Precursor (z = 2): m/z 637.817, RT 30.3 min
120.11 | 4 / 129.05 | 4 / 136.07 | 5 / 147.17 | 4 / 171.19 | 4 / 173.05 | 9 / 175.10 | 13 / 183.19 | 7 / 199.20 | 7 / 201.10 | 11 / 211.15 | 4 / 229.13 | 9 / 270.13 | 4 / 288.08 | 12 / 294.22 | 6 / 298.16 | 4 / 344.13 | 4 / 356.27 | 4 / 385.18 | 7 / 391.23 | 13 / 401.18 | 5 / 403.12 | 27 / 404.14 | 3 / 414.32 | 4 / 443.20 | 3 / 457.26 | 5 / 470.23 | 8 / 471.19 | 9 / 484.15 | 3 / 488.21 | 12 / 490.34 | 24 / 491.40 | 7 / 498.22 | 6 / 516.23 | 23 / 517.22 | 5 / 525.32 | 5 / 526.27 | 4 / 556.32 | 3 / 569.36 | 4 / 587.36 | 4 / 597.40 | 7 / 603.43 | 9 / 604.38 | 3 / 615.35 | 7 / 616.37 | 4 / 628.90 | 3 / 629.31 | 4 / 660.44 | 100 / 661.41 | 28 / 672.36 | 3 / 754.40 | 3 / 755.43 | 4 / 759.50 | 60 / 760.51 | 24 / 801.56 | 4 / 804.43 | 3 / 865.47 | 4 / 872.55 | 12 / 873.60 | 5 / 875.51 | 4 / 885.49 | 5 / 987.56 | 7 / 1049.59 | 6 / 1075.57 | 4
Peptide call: DGDDLVGIVTDR (0.99)
Elemental formula: C52H87N15O22; Calculated mass: 1273.6150 Da; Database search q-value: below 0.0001; Source protein: Signal-transduction protein with CBS domains (Nmar_0568, A9A251); Residues: 50-61; Protein's organism: Nitrosopumilus maritimus; Residues the ladder does not order: D1-G2, T10-D11
Labelled peaks: y6 at 660.44 | y7 at 759.50 | y6 13C at 661.41 | b4 at 403.12 | y4 at 490.34 | y7 13C at 760.51 | b5 at 516.23 | y3 at 391.23 | y1 at 175.10 | a5 at 488.21 | y8 at 872.55 | b3 at 288.08 | y5 at 603.43 | b2 at 173.05 | y4 13C at 491.40 | y9 at 987.56 | b4-H2O at 385.18 | b6 at 615.35 | b5-H2O at 498.22 | b5 13C at 517.22 | y8 13C at 873.60 | b3-H2O at 270.13 | b4 13C at 404.14 | y5 13C at 604.38 | b7 at 672.36 | prec-H2O++ at 628.90

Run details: The biological source of the sample is Nitrosopumilus maritimus SCM1. Recorded for this sample: strain: SCM1; material: whole cells; medium: trace metal clean medium with 1 mM ammonia. The enzyme used for digestion was trypsin. The mass spectrometer used for acquisition was Orbitrap Fusion. Fragment masses are of low resolution, good to about 0.5 m/z.